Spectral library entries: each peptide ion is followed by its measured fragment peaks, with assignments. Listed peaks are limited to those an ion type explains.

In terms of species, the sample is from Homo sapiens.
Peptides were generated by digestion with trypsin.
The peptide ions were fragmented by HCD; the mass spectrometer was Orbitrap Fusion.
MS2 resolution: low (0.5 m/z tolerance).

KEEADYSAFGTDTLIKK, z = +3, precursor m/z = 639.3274
(120.2, 73) = imm(F);
(136.2, 34) = imm(Y);
(147.2, 19) = y1;
(240.2, 7) = b2-H2O;
(275.3, 28) = y2;
(301.8, 8) = y5++;
(388.3, 13) = y3;
(403.3, 29) = b7-H2O++;
(409.9, 11) = y7++;
(412.2, 10) = b7++;
(429.4, 10) = y8-H2O++;
(438.5, 28) = y8++;
(502.8, 14) = y9-H2O++;
(512.0, 40) = y9++;
(573.3, 27) = b5;
(574.2, 10) = b5 isotope;
(602.4, 23) = y5;
(633.6, 17) = parent-H2O+++;
(717.4, 24) = y6;
(718.4, 12) = y6 isotope;
(736.3, 26) = b6;
(737.3, 10) = b6 isotope;
(805.3, 33) = b7-H2O;
(818.4, 28) = y7;
(875.5, 97) = y8;
(876.4, 66) = y8 isotope;
(894.4, 100) = b8 or y16++;
(1004.5, 9) = y9-H2O;
(1022.5, 47) = y9;
(1023.5, 25) = y9 isotope;
(1041.4, 7) = b9;
(1093.6, 13) = y10;
(1180.6, 8) = y11;
(1199.6, 1) = b11;
(1314.5, 2) = b12;
(1315.5, 1) = b12 isotope;
(1343.7, 2) = y12;
(1415.6, 1) = b13;
(1528.6, 2) = b14
Match probability: 0.99

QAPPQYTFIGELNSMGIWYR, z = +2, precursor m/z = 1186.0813
(159.1, 11) = imm(W);
(175.1, 20) = y1;
(200.1, 12) = b2;
(524.2, 10) = y3;
(620.4, 8) = y4-NH3;
(694.2, 10) = y5;
(912.4, 11) = y7;
(925.6, 10) = y15++;
(1026.4, 10) = y8;
(1038.2, 10) = y17++;
(1086.8, 100) = y18++;
(1325.7, 25) = y11;
(1326.6, 12) = y11 isotope;
(1327.8, 25) = b12-H2O;
(1328.7, 18) = b12-H2O isotope;
(1438.7, 11) = y12;
(1585.7, 6) = y13;
(1686.8, 5) = y14
Match probability: 0.99

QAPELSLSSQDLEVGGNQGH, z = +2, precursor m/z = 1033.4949
(156.1, 30) = y1;
(172.1, 19) = a2;
(200.1, 18) = b2;
(213.1, 28) = y2;
(280.2, 17) = b3-NH3;
(297.1, 7) = b3;
(408.2, 11) = b4-H2O;
(409.2, 66) = b4-NH3;
(426.3, 12) = b4;
(455.2, 8) = y4;
(512.3, 25) = y5;
(522.3, 20) = b5-NH3;
(569.2, 100) = y6;
(570.2, 20) = y6 isotope;
(608.4, 8) = b6-H2O;
(609.3, 15) = b6-NH3;
(626.3, 7) = b6;
(668.3, 57) = y7;
(669.2, 13) = y7 isotope;
(779.4, 11) = y8-H2O;
(797.4, 21) = y8;
(798.4, 10) = y8 isotope;
(809.4, 10) = b8-NH3;
(821.0, 6) = y16++;
(910.5, 30) = y9;
(1024.7, 33) = parent-H2O++;
(1025.5, 27) = y10;
(1026.4, 13) = y10 isotope;
(1136.5, 15) = y11-NH3;
(1137.6, 7) = y11-NH3 isotope;
(1139.5, 6) = b11-NH3;
(1223.6, 10) = y12-NH3;
(1240.6, 25) = y12;
(1241.7, 22) = y12 isotope;
(1309.5, 8) = y13-H2O;
(1327.6, 53) = y13;
(1328.6, 33) = y13 isotope;
(1423.7, 5) = y14-NH3;
(1440.7, 21) = y14;
(1441.7, 9) = y14 isotope;
(1479.8, 6) = b14-H2O;
(1509.8, 3) = y15-H2O;
(1527.7, 25) = y15;
(1528.7, 16) = y15 isotope;
(1640.8, 3) = y16;
(1769.9, 3) = y17;
(1770.8, 3) = y17 isotope
Match probability: 0.99

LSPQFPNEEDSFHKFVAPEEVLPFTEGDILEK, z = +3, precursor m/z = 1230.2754
(129.1, 18) = y1-H2O;
(147.1, 6) = y1;
(173.2, 8) = a2;
(201.1, 9) = b2;
(258.1, 10) = y2-H2O;
(276.2, 12) = y2;
(389.2, 12) = y3;
(426.3, 20) = b4;
(485.3, 10) = y4-NH3;
(502.3, 15) = y4;
(573.3, 31) = b5;
(631.2, 6) = y11++;
(674.3, 16) = y6;
(803.4, 10) = y7;
(904.5, 12) = y8;
(1088.8, 15) = y28+++;
(1148.6, 100) = y10;
(1149.5, 65) = y10 isotope;
(1163.9, 69) = y30+++;
(1261.6, 21) = y11;
(1262.7, 20) = y11 isotope;
(1360.7, 9) = y12;
(1558.9, 38) = y27++;
(1632.6, 11) = y28++;
(1715.8, 16) = y15;
(1716.9, 19) = y15 isotope
Match probability: 0.99

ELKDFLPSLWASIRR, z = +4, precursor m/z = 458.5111
(120.2, 18) = imm(F);
(157.0, 12) = y1-H2O;
(159.0, 16) = imm(W);
(175.1, 31) = y1;
(215.2, 9) = a2;
(362.6, 16) = y9+++;
(451.4, 30) = y7++;
(468.3, 32) = b4-H2O;
(486.3, 11) = b4;
(494.9, 73) = y8++;
(534.5, 27) = y9-H2O++;
(543.3, 100) = y9++;
(585.3, 14) = y5-NH3;
(602.3, 13) = y5;
(605.3, 8) = a5;
(615.3, 41) = b10++;
(633.3, 34) = b5;
(634.3, 10) = b5 isotope;
(728.4, 6) = b6-H2O;
(746.5, 10) = b6;
(771.4, 14) = y6-NH3;
(772.5, 5) = y6-NH3 isotope;
(788.5, 7) = y6;
(789.4, 4) = y6 isotope;
(884.5, 4) = y7-NH3;
(901.5, 5) = y7;
(971.4, 5) = y8-NH3;
(972.4, 3) = y8-NH3 isotope
Match probability: 0.99

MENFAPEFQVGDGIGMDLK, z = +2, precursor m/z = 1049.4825
(129.1, 9) = y1-H2O;
(260.1, 20) = y2;
(261.1, 31) = b2;
(375.2, 67) = b3 or y3;
(494.2, 32) = a4;
(522.2, 33) = b4;
(563.3, 35) = y5;
(565.2, 17) = a5;
(676.4, 10) = y6;
(733.3, 48) = y7;
(734.4, 12) = y7 isotope;
(753.5, 19) = y14++;
(819.4, 9) = b7;
(848.4, 12) = y8;
(905.4, 44) = y9;
(906.4, 25) = y9 isotope;
(966.5, 8) = b8;
(1004.6, 23) = y10;
(1005.4, 12) = y10 isotope;
(1115.5, 12) = y11-NH3;
(1132.6, 16) = y11;
(1279.7, 20) = y12;
(1280.6, 20) = y12 isotope;
(1408.7, 7) = y13;
(1409.7, 8) = y13 isotope;
(1488.7, 6) = y14-NH3;
(1505.7, 100) = y14;
(1506.7, 100) = y14 isotope;
(1576.8, 19) = y15;
(1577.6, 9) = y15 isotope
Match probability: 0.95